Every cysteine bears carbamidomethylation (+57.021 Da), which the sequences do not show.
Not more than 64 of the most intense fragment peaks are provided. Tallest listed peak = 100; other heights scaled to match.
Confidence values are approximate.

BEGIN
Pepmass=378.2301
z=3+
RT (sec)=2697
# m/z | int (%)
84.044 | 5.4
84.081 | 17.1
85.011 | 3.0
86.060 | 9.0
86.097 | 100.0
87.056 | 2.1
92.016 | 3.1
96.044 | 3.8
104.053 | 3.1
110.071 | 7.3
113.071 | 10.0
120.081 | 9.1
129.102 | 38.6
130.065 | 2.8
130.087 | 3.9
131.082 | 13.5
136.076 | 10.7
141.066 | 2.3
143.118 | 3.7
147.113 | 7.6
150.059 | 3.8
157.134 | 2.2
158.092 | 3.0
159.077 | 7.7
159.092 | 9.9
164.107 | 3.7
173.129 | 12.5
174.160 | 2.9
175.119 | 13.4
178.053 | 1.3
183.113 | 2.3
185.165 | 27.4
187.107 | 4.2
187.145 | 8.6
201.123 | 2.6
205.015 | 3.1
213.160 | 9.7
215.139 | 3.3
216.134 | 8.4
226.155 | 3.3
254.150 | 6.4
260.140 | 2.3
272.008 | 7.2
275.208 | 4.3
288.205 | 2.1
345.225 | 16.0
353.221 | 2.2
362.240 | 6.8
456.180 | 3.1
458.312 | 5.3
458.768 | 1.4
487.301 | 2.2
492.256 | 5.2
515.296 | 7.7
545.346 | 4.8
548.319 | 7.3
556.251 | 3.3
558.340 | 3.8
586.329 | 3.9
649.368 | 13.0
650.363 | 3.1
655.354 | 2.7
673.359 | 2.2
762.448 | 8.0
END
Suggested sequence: GTIVLTWSKK (almost certain)
Mods: none
Calculated monoisotopic mass: 1131.6652 Da
Error: +2.9 ppm
Explained intensity: 48%
Bond coverage: 7 of 9
Measured neutral mass: 1131.668 Da
What each peak is: {"immonium L/I": 86.097, "y1-H2O": 129.102, "immonium K-NH3": 84.081, "a2": 131.082, "y5": 649.368, "immonium W": 159.092, "y6": 762.448, "b2": 159.077, "y1": 147.113, "y4": 548.319, "y3": 362.240, "b3-H2O": 254.150, "y2": 275.208, "y1-NH3": 130.087, "b2-H2O": 141.066, "b4-H2O": 353.221}

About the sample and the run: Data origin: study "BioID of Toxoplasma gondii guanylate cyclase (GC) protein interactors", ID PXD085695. Material from Toxoplasma gondii RH was analysed. Sample details: strain: RH; material: tachyzoites (purified from human foreskin fibroblasts); treatment: biotin 160 µM; time: 18 h; medium: D10 medium on human foreskin fibroblasts; extract: streptavidin pull-down of biotinylated proteins, on-bead trypsin digest. Digestion: trypsin. What were the spectra measured on? Q Exactive.